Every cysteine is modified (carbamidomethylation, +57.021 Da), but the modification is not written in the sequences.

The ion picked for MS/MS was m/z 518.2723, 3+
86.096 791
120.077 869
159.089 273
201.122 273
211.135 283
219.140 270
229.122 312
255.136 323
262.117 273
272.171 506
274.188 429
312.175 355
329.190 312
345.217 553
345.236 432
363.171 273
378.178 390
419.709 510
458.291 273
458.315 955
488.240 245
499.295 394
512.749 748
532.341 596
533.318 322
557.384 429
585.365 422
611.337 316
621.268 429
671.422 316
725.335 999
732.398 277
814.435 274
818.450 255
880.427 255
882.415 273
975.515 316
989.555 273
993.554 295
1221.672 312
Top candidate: LDFSTGNFNVLAVR (very likely, 90%)
Modifications: none
Molecular formula: C70H109N19O21
Theoretical neutral mass: 1551.8045 Da
Precursor error: -6.1 ppm
Matched intensity: 25%
Bond coverage: 6 of 13
Protein match: Translocating chain-associated membrane protein 1 (TRAM1, Q15629)
Observed mass: 1551.795 Da
Residues the ladder does not order: L1-D2, F3-T5, G6-F8, L11-A12, V13-R14
Fragment matches: 86.096 imm. L/I, 201.122 a2+, 229.122 b2+, 274.188 y2+, 458.315 y4+, 557.384 y5+, 671.422 y6+, 882.415 b8+, 989.555 y9+

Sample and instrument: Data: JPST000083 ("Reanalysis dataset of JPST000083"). Derived from Homo sapiens. Deep proteome profiling of a human induced pluripotent stem cell line by single-shot LC-MS/MS on a two-meter monolithic silica C18 capillary column without prefractionation. there are no experimental groups. Recorded for this sample: strain: 414C2 induced pluripotent stem cell line; material: cells. Proteins were subjected to digestion with trypsin. Which instrument? TripleTOF 5600.